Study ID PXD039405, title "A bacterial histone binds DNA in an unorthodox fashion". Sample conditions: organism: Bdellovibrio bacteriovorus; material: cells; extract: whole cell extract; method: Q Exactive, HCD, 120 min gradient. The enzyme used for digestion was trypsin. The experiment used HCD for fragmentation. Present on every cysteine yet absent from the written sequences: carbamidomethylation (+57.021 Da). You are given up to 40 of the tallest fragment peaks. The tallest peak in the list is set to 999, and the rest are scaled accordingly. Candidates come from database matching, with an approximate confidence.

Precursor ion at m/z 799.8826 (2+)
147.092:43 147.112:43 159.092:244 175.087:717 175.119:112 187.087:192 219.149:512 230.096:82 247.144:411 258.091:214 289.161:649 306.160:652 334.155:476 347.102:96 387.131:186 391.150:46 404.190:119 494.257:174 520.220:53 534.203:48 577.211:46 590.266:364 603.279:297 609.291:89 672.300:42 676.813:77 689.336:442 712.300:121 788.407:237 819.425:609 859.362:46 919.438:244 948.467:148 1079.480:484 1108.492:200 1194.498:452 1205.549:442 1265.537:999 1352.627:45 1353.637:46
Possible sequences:
* FVFPCEPLDFAEK | 0.99
Chemical formula: C76H107N15O21S
Calculated mass: 1597.7487 Da
Error: +1.2 ppm
Matched intensity: 33%
From protein: UDP-N-acetylmuramoyl-tripeptide--D-alanyl-D-alanine ligase (murF, A0A1Z3N5B3)
Measured neutral mass: 1597.751 Da
Peak identities:
147.092 43 unassigned
147.112 43 y1
159.092 244 unassigned
175.087 717 unassigned
175.119 112 unassigned
187.087 192 unassigned
219.149 512 a2
230.096 82 unassigned
247.144 411 b2
258.091 214 unassigned
289.161 649 unassigned
306.160 652 unassigned
334.155 476 unassigned
347.102 96 unassigned
387.131 186 int(PCE)
391.150 46 unassigned
404.190 119 unassigned
494.257 174 y4
520.220 53 unassigned
534.203 48 int(FPCE)
577.211 46 unassigned
590.266 364 unassigned
603.279 297 y10^2
609.291 89 y5
672.300 42 unassigned
676.813 77 y11^2
689.336 442 unassigned
712.300 121 int(PCEPLD)
788.407 237 unassigned
819.425 609 y7
859.362 46 unassigned
919.438 244 unassigned
948.467 148 y8
1079.480 484 unassigned
1108.492 200 y9
1194.498 452 unassigned
1205.549 442 y10
1265.537 999 unassigned
1352.627 45 y11
1353.637 46 y11 isotope
Likely co-fragmented peptide: FWADCMVVWDNR (2+), giving 175.119: y1; 289.161: y2; 334.155: b2; 404.190: y3; 520.220: b4; 590.266: y4; 689.336: y5; 788.407: y6; 1079.480: y8; 1194.498: y9; 1265.537: y10